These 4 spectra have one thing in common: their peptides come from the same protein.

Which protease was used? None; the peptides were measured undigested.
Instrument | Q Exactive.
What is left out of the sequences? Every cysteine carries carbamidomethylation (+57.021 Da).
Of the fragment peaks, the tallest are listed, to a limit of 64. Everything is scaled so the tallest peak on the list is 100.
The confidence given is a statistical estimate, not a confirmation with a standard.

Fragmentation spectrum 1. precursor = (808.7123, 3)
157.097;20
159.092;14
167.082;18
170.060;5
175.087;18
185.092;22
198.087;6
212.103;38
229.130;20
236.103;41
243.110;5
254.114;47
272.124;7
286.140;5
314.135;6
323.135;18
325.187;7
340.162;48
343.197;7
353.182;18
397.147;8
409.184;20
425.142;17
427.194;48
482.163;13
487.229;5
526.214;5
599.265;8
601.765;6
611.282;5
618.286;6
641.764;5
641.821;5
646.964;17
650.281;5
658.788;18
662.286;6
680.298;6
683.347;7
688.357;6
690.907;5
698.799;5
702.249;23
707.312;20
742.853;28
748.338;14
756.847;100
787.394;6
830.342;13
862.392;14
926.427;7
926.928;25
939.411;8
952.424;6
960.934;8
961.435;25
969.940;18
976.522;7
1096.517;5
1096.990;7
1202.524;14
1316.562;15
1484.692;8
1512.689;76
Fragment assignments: 157.10 = internal-SP-CO, 167.08 = internal-SP-H2O, 185.09 = internal-SP, 212.10 = internal-NP, 243.11 = internal-QN, 254.11 = internal-SPS-H2O, 272.12 = internal-SPS, 340.16 = internal-QNP, 397.15 = a(4), 425.14 = b(4), 427.19 = internal-PNQS, 482.16 = b(5), 487.23 = internal-PFQN, 601.77 = b(11)++, 611.28 = internal-PNQSPS, 658.79 = b(12)++, 683.35 = internal-PFQNPV, 698.80 = b(13)-NH3++, 702.25 = b(7), 707.31 = b(13)++, 748.34 = b(14)-NH3++, 756.85 = b(14)++, 830.34 = b(8), 862.39 = b(16)++, 926.43 = b(17)++, 960.93 = b(18)-H2O++, 961.44 = b(18)-NH3++, 969.94 = b(18)++, 1096.99 = b(21)-NH3++, 1202.52 = b(11), 1316.56 = b(12), 1484.69 = a(14), 1512.69 = b(14)
Leading candidate: DDGHGGYKPFQNPVPNQSPSSVP
Est. probability: 0.99

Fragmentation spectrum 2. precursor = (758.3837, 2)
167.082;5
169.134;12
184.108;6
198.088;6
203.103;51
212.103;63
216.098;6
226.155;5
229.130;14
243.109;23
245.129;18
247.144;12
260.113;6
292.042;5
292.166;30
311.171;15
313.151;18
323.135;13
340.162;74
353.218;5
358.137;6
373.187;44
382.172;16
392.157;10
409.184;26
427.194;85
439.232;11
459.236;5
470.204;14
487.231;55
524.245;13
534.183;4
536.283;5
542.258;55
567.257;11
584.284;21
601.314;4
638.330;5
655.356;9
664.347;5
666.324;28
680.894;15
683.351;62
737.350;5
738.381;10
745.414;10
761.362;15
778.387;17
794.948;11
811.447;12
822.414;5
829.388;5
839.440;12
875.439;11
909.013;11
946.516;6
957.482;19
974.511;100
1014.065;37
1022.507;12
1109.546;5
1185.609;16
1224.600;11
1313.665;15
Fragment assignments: 203.10 = y(2), 292.17 = b(2), 311.17 = internal-NPV, 313.15 = y(3)-H2O, 340.16 = internal-QNP, 373.19 = internal-PFQ, 427.19 = y(4)-H2O, 439.23 = internal-QNPV, 487.23 = internal-PFQN, 524.25 = y(5)-H2O, 536.28 = b(4), 542.26 = y(5), 584.28 = internal-PFQNP, 664.35 = b(5), 683.35 = internal-PFQNPV, 738.38 = y(7), 761.36 = b(6)-NH3, 778.39 = b(6), 875.44 = b(7), 946.52 = a(8), 957.48 = b(8)-NH3, 974.51 = b(8), 1109.55 = y(10)-H2O, 1185.61 = b(10), 1224.60 = y(11), 1313.67 = b(11)
Leading candidate: YKPFQNPVPNQSP
Est. probability: 0.99

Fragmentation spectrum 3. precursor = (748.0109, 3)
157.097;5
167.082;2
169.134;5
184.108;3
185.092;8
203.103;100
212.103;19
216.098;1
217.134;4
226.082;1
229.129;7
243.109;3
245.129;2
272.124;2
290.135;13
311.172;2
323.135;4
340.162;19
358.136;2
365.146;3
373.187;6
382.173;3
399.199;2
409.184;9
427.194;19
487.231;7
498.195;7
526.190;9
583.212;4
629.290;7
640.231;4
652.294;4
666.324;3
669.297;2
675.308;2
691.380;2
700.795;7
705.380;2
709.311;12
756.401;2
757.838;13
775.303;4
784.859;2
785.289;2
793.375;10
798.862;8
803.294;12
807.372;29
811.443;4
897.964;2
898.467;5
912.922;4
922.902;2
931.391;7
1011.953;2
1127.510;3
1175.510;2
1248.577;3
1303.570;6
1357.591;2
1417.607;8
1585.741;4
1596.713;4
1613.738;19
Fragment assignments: 184.11 = internal-NP-CO, 185.09 = y(2)-H2O, 203.10 = y(2), 212.10 = internal-NP, 216.10 = internal-QS, 217.13 = internal-PF-CO, 243.11 = internal-QN, 245.13 = internal-PF, 272.12 = y(3)-H2O, 290.14 = y(3), 311.17 = internal-NPV, 340.16 = internal-QNP, 373.19 = internal-PFQ, 427.19 = internal-PNQS, 487.23 = internal-PFQN, 498.20 = a(5), 526.19 = b(5), 583.21 = b(6), 629.29 = y(6), 640.23 = b(7), 652.29 = b(12)++, 700.80 = b(13)-NH3++, 709.31 = b(13)++, 757.84 = b(14)++, 775.30 = a(8), 785.29 = b(8)-H2O, 798.86 = b(15)-NH3++, 803.29 = b(8), 807.37 = b(15)++, 912.92 = b(17)++, 931.39 = b(9), 1011.95 = b(19)-NH3++, 1175.51 = b(11), 1303.57 = b(12), 1417.61 = b(13), 1585.74 = a(15), 1596.71 = b(15)-NH3, 1613.74 = b(15)
Leading candidate: TDDGHGGYKPFQNPVPNQSPS
Est. probability: 0.99

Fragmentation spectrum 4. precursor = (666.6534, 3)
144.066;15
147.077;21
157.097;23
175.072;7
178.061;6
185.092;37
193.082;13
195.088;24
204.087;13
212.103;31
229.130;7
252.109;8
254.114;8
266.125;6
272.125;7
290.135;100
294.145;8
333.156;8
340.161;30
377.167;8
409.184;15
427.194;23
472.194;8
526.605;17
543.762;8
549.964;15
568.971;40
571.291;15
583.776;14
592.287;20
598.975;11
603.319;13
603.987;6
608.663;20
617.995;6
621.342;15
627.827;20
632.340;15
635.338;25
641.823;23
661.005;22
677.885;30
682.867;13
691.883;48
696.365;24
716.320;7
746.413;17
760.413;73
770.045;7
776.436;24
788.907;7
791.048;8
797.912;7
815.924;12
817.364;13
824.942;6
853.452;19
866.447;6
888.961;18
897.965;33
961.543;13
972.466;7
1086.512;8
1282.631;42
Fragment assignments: 175.07 = y(2)-H2O, 193.08 = y(2), 195.09 = b(2), 252.11 = b(3), 272.13 = y(3)-H2O, 290.14 = y(3), 340.16 = internal-QNP, 377.17 = y(4), 427.19 = internal-PNQS, 472.19 = b(5), 543.76 = b(10)++, 583.78 = b(11)-NH3++, 592.29 = b(11)++, 641.82 = b(12)++, 716.32 = y(7), 972.47 = b(9), 1086.51 = b(10), 1282.63 = b(12)
Leading candidate: GHGGYKPFQNPVPNQSPSS
Est. probability: 0.99

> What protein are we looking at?
Interleukin-4 receptor subunit alpha (Il4r, P16382, Mus musculus).

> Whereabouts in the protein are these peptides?
TDDGHGGYKPFQNPVPNQSPS (624-644), DDGHGGYKPFQNPVPNQSPSSVP (625-647), GHGGYKPFQNPVPNQSPSS (627-645), YKPFQNPVPNQSP (631-643).

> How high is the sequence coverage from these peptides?
Of 810 residues, they cover 24 (3%).